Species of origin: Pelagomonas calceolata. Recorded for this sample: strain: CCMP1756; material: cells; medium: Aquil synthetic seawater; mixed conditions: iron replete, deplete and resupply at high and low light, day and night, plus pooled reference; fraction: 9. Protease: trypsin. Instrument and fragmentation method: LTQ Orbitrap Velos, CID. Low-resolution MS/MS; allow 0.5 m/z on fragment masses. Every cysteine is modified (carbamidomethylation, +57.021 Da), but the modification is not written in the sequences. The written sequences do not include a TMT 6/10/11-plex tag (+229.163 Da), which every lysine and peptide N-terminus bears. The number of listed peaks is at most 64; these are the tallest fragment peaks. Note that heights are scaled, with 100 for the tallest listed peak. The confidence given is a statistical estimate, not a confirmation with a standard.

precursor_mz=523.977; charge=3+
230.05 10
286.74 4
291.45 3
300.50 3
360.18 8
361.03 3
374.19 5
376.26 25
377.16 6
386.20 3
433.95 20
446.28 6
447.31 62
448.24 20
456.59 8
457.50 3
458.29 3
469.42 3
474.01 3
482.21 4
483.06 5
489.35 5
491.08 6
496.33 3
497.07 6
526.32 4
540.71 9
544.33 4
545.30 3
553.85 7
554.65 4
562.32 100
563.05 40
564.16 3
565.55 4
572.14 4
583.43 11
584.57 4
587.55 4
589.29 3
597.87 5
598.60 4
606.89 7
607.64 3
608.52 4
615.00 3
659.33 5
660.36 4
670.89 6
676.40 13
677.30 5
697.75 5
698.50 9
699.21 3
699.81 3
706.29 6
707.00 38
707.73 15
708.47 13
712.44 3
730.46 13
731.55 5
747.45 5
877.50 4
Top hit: RITFFNDAK [0.99]
Chemical formula: C67[13C]8H118N16[15N]2O18
Bond coverage: 6 of 8
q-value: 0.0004
Measured neutral mass: 1568.909 Da
Order not shown by the fragments: I2-F4
Ion assignments: 376.26 [y1]; 447.31 [y2]; 562.32 [y3]; 676.40 [y4]; 386.20 [b1]; 747.45 [b4]; 544.33 [y3-18]; 583.43 [b3-17]; 730.46 [b4-17]; 377.16 [y1 isotope]; 448.24 [y2 isotope]; 584.57 [b3-17 isotope]; 677.30 [y4 isotope]; 731.55 [b4-17 isotope]